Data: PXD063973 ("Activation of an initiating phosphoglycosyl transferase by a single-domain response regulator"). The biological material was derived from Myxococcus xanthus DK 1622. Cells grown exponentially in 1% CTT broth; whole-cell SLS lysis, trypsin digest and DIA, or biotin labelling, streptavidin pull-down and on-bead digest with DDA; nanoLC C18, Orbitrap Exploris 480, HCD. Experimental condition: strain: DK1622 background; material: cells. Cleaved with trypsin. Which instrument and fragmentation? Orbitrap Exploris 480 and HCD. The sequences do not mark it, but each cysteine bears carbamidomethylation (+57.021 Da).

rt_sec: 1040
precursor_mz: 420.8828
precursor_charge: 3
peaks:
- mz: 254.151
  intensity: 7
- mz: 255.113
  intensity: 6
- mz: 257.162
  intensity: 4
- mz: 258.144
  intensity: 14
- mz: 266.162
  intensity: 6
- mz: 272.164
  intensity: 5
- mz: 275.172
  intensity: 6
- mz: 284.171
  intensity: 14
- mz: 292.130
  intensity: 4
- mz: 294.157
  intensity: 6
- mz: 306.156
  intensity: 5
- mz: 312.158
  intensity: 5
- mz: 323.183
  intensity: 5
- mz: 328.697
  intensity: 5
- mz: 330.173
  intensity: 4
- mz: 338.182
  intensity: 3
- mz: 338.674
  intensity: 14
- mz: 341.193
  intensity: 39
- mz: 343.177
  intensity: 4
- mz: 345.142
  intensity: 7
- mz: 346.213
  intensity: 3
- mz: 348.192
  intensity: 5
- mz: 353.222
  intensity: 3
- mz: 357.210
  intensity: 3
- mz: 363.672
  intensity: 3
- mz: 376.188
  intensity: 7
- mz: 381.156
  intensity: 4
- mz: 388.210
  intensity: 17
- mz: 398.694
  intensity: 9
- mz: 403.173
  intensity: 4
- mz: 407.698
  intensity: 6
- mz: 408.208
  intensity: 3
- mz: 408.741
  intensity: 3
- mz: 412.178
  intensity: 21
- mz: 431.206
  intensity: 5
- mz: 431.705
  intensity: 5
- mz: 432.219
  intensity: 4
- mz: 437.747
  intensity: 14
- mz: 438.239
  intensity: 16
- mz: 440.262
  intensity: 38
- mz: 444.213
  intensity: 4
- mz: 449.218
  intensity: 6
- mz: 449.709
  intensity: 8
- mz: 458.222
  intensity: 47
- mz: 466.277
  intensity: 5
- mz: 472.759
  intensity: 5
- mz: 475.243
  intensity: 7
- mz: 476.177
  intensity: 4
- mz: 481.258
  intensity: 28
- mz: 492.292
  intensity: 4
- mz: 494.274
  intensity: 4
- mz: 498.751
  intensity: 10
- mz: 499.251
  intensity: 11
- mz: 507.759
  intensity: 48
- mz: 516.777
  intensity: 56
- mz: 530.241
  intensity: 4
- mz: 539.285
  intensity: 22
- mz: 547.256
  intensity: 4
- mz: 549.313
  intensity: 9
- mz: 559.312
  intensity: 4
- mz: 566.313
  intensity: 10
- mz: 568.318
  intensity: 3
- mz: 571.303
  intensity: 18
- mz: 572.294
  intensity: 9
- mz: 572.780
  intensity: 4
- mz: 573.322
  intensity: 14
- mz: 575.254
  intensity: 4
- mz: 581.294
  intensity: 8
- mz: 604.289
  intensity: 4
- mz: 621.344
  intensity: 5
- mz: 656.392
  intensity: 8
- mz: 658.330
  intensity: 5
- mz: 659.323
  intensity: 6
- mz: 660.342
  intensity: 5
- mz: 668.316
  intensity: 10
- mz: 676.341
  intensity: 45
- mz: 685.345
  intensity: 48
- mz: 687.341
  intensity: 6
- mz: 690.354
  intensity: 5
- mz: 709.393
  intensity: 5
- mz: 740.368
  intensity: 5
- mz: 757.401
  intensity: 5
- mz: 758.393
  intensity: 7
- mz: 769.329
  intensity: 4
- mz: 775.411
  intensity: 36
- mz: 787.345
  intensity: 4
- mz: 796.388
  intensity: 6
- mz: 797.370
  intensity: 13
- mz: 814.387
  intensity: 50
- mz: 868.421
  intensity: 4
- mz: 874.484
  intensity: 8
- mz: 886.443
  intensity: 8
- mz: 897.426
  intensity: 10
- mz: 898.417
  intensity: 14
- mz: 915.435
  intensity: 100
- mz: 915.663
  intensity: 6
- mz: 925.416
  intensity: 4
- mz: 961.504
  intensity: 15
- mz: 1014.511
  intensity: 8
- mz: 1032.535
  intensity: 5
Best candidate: VFVTENMVGHK
Match confidence: 0.90
Monoisotopic mass: 1259.6332 Da | Explained intensity: 47% | Bond coverage: 9 of 10 | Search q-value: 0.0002 | Protein: Small ribosomal subunit protein uS19 (rpsS, Q1D771) | Protein positions: 60-70 | Species: Myxococcus xanthus | Cleavage: one end was not made by the enzyme | Residues whose order the peaks leave open: H10-K11
Peak assignments:
266.162	y2-H2O
284.171	y2
294.157	internal VGH
323.183	y3-H2O
341.193	y3
343.177	y6^2
345.142	internal TEN
346.213	b3
348.192	internal FVT
398.694	y7-H2O^2
407.698	y7^2
440.262	y4
449.218	y8-H2O^2
449.709	y8-NH3^2
458.222	y8^2
476.177	internal TENM
498.751	y9-H2O^2
499.251	y9-H2O^2+i
507.759	y9^2
571.303	y5
572.780	y10-NH3^2
581.294	y10^2
668.316	y6-NH3
685.345	y6
814.387	y7
897.426	y8-H2O
898.417	y8-NH3
915.435	y8
1014.511	y9